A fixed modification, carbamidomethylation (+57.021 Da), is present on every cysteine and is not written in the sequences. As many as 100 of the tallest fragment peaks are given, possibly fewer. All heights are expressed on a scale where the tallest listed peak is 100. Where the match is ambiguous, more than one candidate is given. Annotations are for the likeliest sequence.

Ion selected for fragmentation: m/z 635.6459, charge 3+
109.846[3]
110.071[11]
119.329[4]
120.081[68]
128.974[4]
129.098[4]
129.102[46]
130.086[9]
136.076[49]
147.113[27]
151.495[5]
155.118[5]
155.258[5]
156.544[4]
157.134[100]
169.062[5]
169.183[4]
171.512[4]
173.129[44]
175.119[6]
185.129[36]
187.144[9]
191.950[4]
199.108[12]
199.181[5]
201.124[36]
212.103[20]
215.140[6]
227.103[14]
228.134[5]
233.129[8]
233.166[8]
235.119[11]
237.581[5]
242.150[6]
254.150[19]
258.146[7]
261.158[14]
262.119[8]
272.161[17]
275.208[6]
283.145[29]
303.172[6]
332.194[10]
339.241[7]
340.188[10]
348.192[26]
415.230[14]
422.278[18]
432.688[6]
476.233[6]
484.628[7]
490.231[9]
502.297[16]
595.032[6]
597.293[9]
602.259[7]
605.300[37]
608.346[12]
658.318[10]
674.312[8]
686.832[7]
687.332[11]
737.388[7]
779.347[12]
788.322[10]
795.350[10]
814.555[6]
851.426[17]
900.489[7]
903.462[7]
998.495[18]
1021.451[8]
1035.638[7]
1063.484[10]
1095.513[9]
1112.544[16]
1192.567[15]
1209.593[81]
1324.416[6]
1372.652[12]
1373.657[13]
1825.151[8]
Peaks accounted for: y1 147.113, y2 275.208, y3 422.278, y5 608.346, y6 737.388, y7 851.426, y8 998.495, y9 1112.544, y10 1209.593, y10²⁺ 605.300, y11 1372.652, y11²⁺ 686.832, b2 185.129, b3 272.161, y1-H2O 129.102, y1-NH3 130.086, y9-NH3 1095.513, y10-NH3 1192.567, b3-H2O 254.150, a2 157.134, internal-LS-CO 173.129, internal-LS 201.124, internal-PN 212.103, internal-IF-CO 233.166, internal-IF 261.158, internal-NF 262.119, internal-SIF 348.192, internal-PNFNE 602.259, imm(F) 120.081, imm(Y) 136.076, y11²⁺ isotope 687.332, y11 isotope 1373.657
Candidates:
1. ALSIFYPNFNEADFKK as its M+1 isotope (fairly confident, 90%)
Modifications: none | Chemical formula: C91H130N20O25 | Calculated mass: 1902.9516 Da | Intensity explained: 67% | Bond coverage: 12 of 15 | Observed mass: 1903.916 Da (M+1 peak)

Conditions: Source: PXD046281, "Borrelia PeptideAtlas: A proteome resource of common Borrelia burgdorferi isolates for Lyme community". The specimen is from Borreliella burgdorferi. Sample details: run type: fraction series; strain: B31-5A4; extract: total proteome, high pH reversed-phase fractionation; fraction: fraction 12.